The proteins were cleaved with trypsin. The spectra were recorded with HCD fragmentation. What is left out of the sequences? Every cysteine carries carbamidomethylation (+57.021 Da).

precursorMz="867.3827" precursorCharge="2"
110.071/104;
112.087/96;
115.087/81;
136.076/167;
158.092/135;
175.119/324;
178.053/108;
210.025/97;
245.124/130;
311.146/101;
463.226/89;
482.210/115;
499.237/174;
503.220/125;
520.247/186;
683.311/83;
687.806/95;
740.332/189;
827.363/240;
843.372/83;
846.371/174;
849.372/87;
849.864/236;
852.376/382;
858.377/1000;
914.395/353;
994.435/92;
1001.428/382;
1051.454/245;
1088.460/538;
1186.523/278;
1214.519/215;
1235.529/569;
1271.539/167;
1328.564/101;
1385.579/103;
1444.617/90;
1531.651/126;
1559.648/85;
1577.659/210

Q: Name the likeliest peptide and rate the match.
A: GGGGGGRFSSSSGYGGGSSR - near certain, 99%

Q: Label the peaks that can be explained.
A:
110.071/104 ?;
112.087/96 imm(R-NH3);
115.087/81 ?;
136.076/167 imm(Y);
158.092/135 y1-NH3;
175.119/324 y1;
178.053/108 ?;
210.025/97 ?;
245.124/130 y2-NH3;
311.146/101 ?;
463.226/89 y5;
482.210/115 b7-NH3;
499.237/174 b7;
503.220/125 y6-NH3;
520.247/186 y6;
683.311/83 y7;
687.806/95 y14-NH3++;
740.332/189 y8;
827.363/240 y9;
843.372/83 ?;
846.371/174 ?;
849.372/87 ?;
849.864/236 ?;
852.376/382 ?;
858.377/1000 p-H2O++;
914.395/353 y10;
994.435/92 b12;
1001.428/382 y11;
1051.454/245 b13;
1088.460/538 y12;
1186.523/278 a14;
1214.519/215 b14;
1235.529/569 y13;
1271.539/167 b15;
1328.564/101 b16;
1385.579/103 b17;
1444.617/90 ?;
1531.651/126 a19;
1559.648/85 b19;
1577.659/210 ?